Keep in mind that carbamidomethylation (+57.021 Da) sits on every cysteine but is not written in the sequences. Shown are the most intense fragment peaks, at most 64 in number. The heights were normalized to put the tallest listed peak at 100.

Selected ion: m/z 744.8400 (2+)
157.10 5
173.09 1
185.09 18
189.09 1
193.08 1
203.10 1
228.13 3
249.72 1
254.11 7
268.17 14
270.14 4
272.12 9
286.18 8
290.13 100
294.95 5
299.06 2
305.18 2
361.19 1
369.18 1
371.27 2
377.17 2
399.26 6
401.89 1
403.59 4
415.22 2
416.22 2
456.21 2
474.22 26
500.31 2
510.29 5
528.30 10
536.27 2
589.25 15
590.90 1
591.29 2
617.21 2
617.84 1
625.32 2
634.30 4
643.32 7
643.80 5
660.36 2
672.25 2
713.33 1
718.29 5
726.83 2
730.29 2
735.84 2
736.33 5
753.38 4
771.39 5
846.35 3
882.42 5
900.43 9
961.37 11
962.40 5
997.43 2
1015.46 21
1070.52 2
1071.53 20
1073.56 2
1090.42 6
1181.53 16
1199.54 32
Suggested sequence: ATLLEDQQ(deam)DPSPSS (high, 99%)
PTMs: deamidation on Q8 | Theoretical neutral mass: 1487.6627 Da | Error: +1.8 ppm | Backbone bonds with an ion: 11 of 13 | Taxon: Homo sapiens | Precursor neutral mass: 1487.665 Da | Residues whose order the peaks leave open: A1-T2
Identified fragments: 193.08 y_2, 290.13 y_3, 377.17 y_4, 474.22 y_5, 589.25 y_6, 718.29 y_7, 846.35 y_8, 961.37 y_9, 1090.42 y_10, 173.09 b_2, 286.18 b_3, 399.26 b_4, 528.30 b_5, 643.32 b_6, 771.39 b_7, 900.43 b_8, 1015.46 b_9, 1199.54 b_11, 272.12 y_3-18, 456.21 y_5-18, 268.17 b_3-18, 510.29 b_5-18, 625.32 b_6-18, 753.38 b_7-18, 882.42 b_8-18, 997.43 b_9-18, 1181.53 b_11-18, 371.27 a_4, 500.31 a_5, 735.84 precursor-18(2+), 736.33 precursor-17(2+), 157.10 internal PS-28, 185.09 internal PS, 369.18 internal PSPS

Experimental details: In terms of species, the sample is from Homo sapiens. MS/MS fragmentation: HCD.